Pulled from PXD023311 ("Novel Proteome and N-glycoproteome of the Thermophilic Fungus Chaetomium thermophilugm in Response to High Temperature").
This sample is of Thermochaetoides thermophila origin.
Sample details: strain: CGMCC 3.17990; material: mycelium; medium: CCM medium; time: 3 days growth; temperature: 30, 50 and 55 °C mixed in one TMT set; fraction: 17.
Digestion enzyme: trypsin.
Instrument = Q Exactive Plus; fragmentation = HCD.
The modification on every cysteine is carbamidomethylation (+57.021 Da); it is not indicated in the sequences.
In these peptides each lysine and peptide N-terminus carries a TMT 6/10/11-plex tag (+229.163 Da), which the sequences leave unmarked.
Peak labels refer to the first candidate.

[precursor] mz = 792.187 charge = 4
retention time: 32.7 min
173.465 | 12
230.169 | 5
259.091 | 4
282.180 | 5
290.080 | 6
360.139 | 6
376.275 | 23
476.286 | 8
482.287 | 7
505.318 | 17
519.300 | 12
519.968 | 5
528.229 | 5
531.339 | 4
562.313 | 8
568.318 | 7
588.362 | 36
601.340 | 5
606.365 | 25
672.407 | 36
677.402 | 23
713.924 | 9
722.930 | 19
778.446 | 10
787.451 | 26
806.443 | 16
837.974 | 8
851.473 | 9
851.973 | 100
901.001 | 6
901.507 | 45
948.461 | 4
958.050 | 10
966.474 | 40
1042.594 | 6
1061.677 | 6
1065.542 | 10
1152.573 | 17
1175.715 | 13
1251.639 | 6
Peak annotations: tag ion at 230.169 | internal EE at 259.091 | internal CE at 290.080 | internal TEE at 360.139 | y1 at 376.275 | y2 at 505.318 | internal PATEE at 528.229 | b5²⁺ at 531.339 | b6²⁺ at 588.362 | y3 at 606.365 | b8²⁺ at 672.407 | y4 at 677.402 | b9-H2O²⁺ at 713.924 | b9²⁺ at 722.930 | b10-H2O²⁺ at 778.446 | b10²⁺ at 787.451 | y5 at 806.443 | b11²⁺ at 851.973 | b12²⁺ at 901.507 | y6-H2O at 948.461 | b13²⁺ at 958.050 | y6 at 966.474 | b15-NH3²⁺ at 1042.594 | b5 at 1061.677 | y7 at 1065.542 | y8 at 1152.573 | b6 at 1175.715 | y9 at 1251.639
Best hit: KFEVVNPATEEVIVSVCEATEK
Match confidence: 99%
PTMs: only the fixed ones | Chemical formula: C132[13C]12H236N29[15N]3O44S | Protein: aldehyde dehydrogenase (NAD(+)) (CTHT_0006570, G0RYG1) | Location: 129-150 | Organism: Chaetomium thermophilum | Neutral mass: 3164.719 Da | Order not fixed by the main ion series: K1-V5, P7-A8